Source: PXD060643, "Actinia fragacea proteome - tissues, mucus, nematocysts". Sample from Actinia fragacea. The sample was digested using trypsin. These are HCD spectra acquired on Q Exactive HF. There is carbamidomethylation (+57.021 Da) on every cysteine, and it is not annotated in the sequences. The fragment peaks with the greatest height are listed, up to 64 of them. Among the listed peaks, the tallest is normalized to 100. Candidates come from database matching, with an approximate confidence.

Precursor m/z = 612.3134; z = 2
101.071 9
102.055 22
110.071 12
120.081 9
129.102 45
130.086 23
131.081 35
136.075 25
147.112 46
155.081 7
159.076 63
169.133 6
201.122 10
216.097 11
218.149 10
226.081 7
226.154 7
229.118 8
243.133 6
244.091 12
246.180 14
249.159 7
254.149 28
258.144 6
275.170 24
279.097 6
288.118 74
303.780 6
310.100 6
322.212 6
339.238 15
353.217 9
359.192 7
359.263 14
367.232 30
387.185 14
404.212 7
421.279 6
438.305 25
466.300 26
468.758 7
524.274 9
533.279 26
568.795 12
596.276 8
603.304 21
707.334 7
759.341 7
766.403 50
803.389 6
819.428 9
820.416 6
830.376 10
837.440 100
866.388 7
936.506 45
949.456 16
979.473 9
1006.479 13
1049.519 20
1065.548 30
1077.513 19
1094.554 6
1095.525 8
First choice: unidentified